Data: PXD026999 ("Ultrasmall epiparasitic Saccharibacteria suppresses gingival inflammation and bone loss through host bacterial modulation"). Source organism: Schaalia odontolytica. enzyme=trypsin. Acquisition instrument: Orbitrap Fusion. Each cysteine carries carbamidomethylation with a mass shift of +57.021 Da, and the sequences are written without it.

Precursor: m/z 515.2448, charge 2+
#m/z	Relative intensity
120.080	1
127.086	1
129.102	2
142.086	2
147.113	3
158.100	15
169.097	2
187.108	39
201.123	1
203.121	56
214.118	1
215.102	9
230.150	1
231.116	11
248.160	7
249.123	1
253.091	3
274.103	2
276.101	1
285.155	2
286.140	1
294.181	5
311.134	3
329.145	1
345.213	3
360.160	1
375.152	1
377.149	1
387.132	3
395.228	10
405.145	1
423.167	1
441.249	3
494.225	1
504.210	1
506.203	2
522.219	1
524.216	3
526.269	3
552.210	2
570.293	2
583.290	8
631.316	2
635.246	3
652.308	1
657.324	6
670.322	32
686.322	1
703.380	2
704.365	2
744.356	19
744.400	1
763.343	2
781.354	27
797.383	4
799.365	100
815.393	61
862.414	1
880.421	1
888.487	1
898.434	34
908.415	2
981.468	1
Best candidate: MVESGMFTK
Probability: 90%
Elemental formula: C44H72N10O14S2 | Calculated mass: 1028.4671 Da | Precursor error: +7.7 ppm | Cleavages seen: 8 of 8 | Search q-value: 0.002 | Protein's organism: Schaalia odontolytica | Precursor neutral mass: 1028.475 Da | Peptide ends: one end was not made by the enzyme | Residues whose order the peaks leave open: none
Fragment assignments:
- Imm-F, 120.080
- y1-H2O, 129.102
- y1, 147.113
- a2, 203.121
- y2-H2O, 230.150
- b2, 231.116
- y2, 248.160
- FT internal, 249.123
- ESG internal, 274.103
- SGM internal, 276.101
- b3, 360.160
- y3, 395.228
- ESGM internal, 405.145
- SGMF internal, 423.167
- b5, 504.210
- y4, 526.269
- y5, 583.290
- b6, 635.246
- y6-H2O, 652.308
- y6, 670.322
- y7-H2O, 781.354
- y7, 799.365
- y8-H2O, 880.421
- y8, 898.434